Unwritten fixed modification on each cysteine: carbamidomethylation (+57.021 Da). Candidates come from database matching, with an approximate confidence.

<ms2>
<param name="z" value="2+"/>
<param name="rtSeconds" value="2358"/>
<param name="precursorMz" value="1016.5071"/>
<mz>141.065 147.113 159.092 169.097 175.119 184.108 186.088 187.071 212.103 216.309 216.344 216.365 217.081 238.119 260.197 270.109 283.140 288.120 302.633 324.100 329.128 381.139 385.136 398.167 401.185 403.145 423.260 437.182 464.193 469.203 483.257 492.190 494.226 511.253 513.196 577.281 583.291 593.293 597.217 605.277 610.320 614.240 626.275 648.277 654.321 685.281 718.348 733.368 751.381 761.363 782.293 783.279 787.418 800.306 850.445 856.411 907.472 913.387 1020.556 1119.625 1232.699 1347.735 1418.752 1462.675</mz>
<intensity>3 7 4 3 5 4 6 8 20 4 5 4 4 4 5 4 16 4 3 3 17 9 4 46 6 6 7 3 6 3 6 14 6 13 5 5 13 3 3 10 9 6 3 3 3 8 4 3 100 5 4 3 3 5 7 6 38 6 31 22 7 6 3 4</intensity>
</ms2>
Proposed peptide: ADTDPNADIVIGVPACYLK 0.99
Formula: C89H142N22O30S
Calculated mass: 2030.9983 Da
Source protein: Triosephosphate isomerase (EmuJ_000416400, A0A068XX27)
Residues: 30-48
Measured neutral mass: 2031.000 Da
Order not fixed by the main ion series: A1-D2, P5-N6
Peaks accounted for: 147.113 = y1, 169.097 = int(PA), 184.108 = int(PN-CO), 186.088 = int(NA), 187.071 = b2, 212.103 = int(PN), 217.081 = int(DT), 260.197 = y2, 270.109 = b3-H2O, 283.140 = int(PNA), 288.120 = b3, 324.100 = int(CY), 329.128 = int(PAC), 385.136 = b4-H2O, 398.167 = int(DPNA), 403.145 = b4, 423.260 = y3, 437.182 = int(CYL), 492.190 = int(PACY), 511.253 = int(PNADI), 583.291 = y4, 597.217 = b6-NH3, 605.277 = int(PACYL), 610.320 = int(PNADIV), 614.240 = b6, 654.321 = y5, 685.281 = b7, 751.381 = y6, 782.293 = b8-H2O, 783.279 = b8-NH3, 800.306 = b8, 850.445 = y7, 907.472 = y8, 913.387 = b9, 1020.556 = y9, 1119.625 = y10, 1232.699 = y11, 1347.735 = y12

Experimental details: Derived from Echinococcus multilocularis. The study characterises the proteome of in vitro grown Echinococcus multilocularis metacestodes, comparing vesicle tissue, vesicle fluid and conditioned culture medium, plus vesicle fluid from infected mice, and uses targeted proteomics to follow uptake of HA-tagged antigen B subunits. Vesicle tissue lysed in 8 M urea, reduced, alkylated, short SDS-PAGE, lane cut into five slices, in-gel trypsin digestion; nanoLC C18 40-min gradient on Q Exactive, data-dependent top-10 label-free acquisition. Experimental condition: material: metacestode vesicle tissue; method: nanoLC C18, Q Exactive, data-dependent label-free. Enzyme: trypsin. Ions fragmented via HCD.